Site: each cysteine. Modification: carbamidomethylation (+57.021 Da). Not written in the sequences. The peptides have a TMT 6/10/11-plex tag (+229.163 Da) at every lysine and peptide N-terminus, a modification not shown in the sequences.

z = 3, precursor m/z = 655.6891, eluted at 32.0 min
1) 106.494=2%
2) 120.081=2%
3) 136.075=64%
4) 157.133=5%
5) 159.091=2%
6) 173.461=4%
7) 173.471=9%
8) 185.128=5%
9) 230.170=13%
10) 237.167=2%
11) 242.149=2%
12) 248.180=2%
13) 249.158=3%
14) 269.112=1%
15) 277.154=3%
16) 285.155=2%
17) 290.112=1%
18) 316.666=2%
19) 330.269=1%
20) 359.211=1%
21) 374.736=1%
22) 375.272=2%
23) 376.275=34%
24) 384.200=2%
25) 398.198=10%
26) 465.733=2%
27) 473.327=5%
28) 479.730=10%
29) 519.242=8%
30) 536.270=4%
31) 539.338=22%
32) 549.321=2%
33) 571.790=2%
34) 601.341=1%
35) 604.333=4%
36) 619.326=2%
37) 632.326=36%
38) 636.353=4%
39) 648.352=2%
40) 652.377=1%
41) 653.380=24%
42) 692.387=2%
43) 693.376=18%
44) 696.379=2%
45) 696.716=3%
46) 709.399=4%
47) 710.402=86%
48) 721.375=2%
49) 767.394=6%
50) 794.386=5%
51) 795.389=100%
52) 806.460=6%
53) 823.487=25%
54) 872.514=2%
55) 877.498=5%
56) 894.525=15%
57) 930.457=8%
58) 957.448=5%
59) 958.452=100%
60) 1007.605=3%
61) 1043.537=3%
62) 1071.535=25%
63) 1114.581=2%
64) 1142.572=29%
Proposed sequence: ECLYYLALGNYK
Posterior probability: 99%
Lower-ranked matches: nothing close
Modifications: only the fixed ones; Molecular formula: C86[13C]8H143N17[15N]2O24S; Theoretical neutral mass: 1964.0483 Da; Precursor error: -1.4 ppm; Cleavages seen: 11 of 11; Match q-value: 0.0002; Protein: Mitochondrial fission 1 protein (CTHT_0030000, G0S8I4); Position in protein: 74-85; Protein's organism: Chaetomium thermophilum; Neutral mass: 1964.045 Da
Annotation: 795.389 = b4+, 958.452 = b5+, 710.402 = y4+, 136.075 = immonium Y, 632.326 = b3+, 376.275 = y1+, 1142.572 = b7+, 823.487 = y5+, 1071.535 = b6+, 653.380 = y3+, 539.338 = y2+, 693.376 = y4-NH3+, 894.525 = y6+, 230.170 = whole tag, 519.242 = b2+, 930.457 = a5+, 806.460 = y5-NH3+, 767.394 = a4+, 185.128 = int LA, 877.498 = y6-NH3+, 157.133 = int LA-CO, 604.333 = a3+, 636.353 = y3-NH3+, 1007.605 = y7+, 277.154 = int LY, 1043.537 = a6+, 249.158 = int LY-CO, 285.155 = int LGN, 1114.581 = a7+, 692.387 = y4-H2O+, 242.149 = int ALG, 359.211 = b1+

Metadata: Sample: Thermochaetoides thermophila. The sample: strain: CGMCC 3.17990; material: mycelium; medium: CCM medium; time: 3 days growth; temperature: 30, 50 and 55 °C mixed in one TMT set; fraction: 3. Digest: trypsin. Instrument = Q Exactive Plus; fragmentation = HCD.